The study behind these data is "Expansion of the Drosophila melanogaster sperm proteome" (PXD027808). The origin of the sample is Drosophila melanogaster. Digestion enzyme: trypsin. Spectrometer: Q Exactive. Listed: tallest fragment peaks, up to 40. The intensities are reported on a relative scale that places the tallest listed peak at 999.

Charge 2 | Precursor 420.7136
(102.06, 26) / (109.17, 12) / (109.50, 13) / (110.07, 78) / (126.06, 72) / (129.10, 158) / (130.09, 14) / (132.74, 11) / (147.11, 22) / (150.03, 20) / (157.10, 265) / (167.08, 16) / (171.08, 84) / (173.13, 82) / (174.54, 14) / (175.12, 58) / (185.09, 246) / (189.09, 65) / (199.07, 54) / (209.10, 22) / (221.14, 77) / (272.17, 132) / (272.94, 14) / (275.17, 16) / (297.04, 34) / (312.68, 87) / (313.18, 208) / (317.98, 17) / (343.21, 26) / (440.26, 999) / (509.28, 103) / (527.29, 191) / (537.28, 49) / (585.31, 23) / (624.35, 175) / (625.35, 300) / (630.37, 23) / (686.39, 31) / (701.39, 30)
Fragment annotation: 440.26: y_4; 157.10: SP-CO internal; 185.09: SP internal; 527.29: y_5; 624.35: y_6; 272.17: y_2; 509.28: y_5-H2O; 312.68: y_6 2+; 189.09: a_2; 175.12: y_1; 199.07: b_2-H2O; 343.21: y_3; 102.06: a_1; 167.08: SP-H2O internal
Possible sequences:
* ESPSPAPR (near certain)
Mods: none; Theoretical neutral mass: 839.4137 Da; Precursor error: -1.3 ppm; Intensity explained: 63%; Backbone bonds with an ion: 6 of 7; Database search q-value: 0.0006; Protein: PFTAIRE-interacting factor 1B (Pif1B, Q8WTI7); Organism: Drosophila melanogaster; Residues the ladder does not order: E1-S2